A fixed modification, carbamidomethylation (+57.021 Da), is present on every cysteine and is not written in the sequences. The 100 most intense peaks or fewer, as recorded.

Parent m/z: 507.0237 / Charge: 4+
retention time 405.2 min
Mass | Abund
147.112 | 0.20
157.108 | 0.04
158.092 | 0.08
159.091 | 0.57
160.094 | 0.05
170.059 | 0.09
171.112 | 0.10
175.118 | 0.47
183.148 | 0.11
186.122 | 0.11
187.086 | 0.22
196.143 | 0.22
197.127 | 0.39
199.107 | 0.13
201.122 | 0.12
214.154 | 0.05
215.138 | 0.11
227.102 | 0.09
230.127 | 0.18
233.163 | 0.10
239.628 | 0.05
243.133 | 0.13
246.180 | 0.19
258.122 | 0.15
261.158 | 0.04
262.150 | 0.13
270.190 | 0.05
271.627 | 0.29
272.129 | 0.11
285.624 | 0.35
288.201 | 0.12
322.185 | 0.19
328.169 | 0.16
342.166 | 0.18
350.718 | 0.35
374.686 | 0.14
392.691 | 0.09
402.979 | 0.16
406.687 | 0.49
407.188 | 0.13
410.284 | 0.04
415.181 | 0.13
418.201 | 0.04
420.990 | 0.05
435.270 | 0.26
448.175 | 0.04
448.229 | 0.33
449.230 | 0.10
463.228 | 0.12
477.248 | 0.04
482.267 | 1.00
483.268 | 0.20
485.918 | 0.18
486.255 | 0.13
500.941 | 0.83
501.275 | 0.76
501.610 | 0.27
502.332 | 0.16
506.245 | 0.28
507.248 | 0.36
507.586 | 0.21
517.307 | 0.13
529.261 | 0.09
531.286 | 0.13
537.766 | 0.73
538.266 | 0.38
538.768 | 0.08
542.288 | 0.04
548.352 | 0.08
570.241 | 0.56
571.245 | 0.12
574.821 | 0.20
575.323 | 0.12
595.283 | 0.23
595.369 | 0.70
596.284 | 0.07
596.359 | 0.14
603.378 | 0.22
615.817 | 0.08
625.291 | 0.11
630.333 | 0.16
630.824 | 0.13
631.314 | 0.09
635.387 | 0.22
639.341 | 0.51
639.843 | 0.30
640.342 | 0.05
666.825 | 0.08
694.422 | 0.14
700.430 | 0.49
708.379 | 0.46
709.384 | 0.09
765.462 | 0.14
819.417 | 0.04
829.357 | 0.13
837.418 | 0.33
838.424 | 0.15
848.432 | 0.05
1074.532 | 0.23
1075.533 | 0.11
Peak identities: y1 147.11, immonium W 159.09, immonium W M+1 160.09, b3-H2O^2 175.12, y2 246.18, b2 270.19, b4 482.27, b4 M+1 483.27, y9-NH3^2 529.26, y9^2 537.77, y9^2 M+1 538.27, y9^2 M+2 538.77, b6 694.42, b7 765.46, y7 848.43, y9 1074.53, y9 M+1 1075.53
ID: RIPDIVAWPENHDHVVK (prob. 99%)
Molecular formula: C92H141N27O25
Theoretical neutral mass: 2024.0592 Da
Matched intensity: 23%
Bond coverage: 8 of 16
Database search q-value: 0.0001
Protein: Alkylglycerone-phosphate synthase (TRIADDRAFT_31058, B3S8N9)
Protein positions: 118-134
Likely also present: M[Oxidation]REHLELFWSR, charge 3, m/z 507.25; its peaks: y2 262.15, y3 448.23, b4 570.24, y5 708.38, y6 837.42

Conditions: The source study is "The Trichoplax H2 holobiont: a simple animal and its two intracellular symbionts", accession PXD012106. Biological source: Trichoplax sp. H2. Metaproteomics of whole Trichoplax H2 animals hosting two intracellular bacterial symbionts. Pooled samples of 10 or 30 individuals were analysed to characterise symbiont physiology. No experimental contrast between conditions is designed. Proteins were proteolysed with trypsin. Fragmentation was carried out by HCD, with Q Exactive as the instrument.